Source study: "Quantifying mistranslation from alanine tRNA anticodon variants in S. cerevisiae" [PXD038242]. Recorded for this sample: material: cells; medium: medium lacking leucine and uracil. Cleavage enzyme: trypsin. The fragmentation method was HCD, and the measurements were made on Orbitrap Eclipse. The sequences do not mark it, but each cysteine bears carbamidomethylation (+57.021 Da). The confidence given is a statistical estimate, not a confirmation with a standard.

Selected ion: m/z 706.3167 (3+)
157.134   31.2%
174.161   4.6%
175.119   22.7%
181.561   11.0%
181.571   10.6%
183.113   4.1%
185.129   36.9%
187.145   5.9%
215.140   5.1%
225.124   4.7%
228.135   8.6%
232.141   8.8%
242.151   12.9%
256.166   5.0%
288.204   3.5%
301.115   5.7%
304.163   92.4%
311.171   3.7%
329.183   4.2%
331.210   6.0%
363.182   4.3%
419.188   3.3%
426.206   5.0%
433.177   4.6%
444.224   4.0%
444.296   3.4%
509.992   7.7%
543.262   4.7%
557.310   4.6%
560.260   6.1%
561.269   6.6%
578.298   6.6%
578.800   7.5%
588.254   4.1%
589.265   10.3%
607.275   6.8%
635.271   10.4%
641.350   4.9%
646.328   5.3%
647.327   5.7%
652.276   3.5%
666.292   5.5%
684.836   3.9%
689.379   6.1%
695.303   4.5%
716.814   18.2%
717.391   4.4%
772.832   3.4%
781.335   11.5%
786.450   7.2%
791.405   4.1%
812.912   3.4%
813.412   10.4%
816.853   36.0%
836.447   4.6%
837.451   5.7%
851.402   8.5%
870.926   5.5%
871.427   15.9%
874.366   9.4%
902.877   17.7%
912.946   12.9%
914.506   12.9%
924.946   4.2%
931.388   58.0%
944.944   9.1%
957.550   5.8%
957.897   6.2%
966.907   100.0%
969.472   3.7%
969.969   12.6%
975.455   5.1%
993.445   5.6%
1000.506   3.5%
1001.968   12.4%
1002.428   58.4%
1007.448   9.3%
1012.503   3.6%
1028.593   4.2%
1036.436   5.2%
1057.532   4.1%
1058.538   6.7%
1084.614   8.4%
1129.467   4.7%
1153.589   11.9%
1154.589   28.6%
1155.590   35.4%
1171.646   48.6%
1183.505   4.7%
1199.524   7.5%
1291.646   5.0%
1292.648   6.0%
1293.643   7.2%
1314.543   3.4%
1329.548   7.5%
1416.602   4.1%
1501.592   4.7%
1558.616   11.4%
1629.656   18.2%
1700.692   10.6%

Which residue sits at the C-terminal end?
R, arginine.

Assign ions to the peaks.
y(1) +R (175.12); y(2) +E (304.16); y(3) +D (419.19); y(5) +FE (695.30); y(6) +R (851.40); y(6)(2+) (426.21); y(10)(2+) (666.29); y(11)(2+) +T (716.81); y(12)(2+) +E (781.34); y(13)(2+) +A (816.85); y(14)(2+) +D (874.37); y(15)(2+) +G (902.88); y(16)(2+) +G (931.39); y(17)(2+) +A (966.91); y(18)(2+) +A (1002.43); b(2) +IA (185.13); b(3) +A (256.17); y(8)-17 (1036.44); y(9)-17 (1183.51); y(10)-17 (1314.54); y(17)-18(2+) (957.90); a(2) (157.13); internal AGGD (301.12); internal AETM (433.18)

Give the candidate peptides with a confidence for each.
IAAGGDAETMFSDRFEDER [99%]
Another precursor seems to contribute: IQSGLQDNLLVGR/2 at m/z 706.90, with y(2) (232.14); b(2) (242.15); b(3) (329.18); y(3) (331.21); y(4) (444.30); y(7) (786.45); y(8) (914.51); y(10) (1084.61); y(11) (1171.65)